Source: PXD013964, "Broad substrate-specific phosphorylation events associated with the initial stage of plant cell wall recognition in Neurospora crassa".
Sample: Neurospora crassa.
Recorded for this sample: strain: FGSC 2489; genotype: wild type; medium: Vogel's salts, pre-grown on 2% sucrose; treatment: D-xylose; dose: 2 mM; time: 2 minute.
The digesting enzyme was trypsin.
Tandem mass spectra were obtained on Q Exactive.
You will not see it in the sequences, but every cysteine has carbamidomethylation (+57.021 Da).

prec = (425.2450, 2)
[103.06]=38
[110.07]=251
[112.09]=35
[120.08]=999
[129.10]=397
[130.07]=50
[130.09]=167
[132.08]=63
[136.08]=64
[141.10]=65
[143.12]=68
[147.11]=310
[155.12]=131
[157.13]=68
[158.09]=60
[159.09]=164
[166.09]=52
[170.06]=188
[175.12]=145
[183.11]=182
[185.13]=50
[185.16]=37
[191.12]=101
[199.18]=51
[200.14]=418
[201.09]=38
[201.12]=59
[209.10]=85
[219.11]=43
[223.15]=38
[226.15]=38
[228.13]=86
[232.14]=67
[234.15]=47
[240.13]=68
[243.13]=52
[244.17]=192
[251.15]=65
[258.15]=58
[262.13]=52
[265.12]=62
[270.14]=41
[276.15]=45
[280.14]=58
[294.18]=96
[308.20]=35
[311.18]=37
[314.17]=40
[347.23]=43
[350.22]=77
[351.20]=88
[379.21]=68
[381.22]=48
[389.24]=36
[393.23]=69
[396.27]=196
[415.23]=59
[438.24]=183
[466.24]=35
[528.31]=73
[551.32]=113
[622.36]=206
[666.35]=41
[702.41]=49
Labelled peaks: 147.11 is y1+ +K, 294.18 is y2+ +F, 351.20 is y3+ +G, 438.24 is y4+ +S, 551.32 is y5+ +L, 622.36 is y6+ +A, 228.13 is b2+ +NL, 129.10 is y1-H2O+, 130.09 is y1-NH3+, 200.14 is a2+, 240.13 is int. LSG-H2O, 258.15 is int. LSG, 120.08 is imm. F
Sequences that fit:
  NLALSGFK 99%
Modified residues: none
Elemental formula: C39H64N10O11
Share of listed intensity explained: 46%
Backbone bonds with an ion: 6 of 7
Taxon: Neurospora crassa
Neutral mass: 848.475 Da
Stretches of unproven order: N1-L2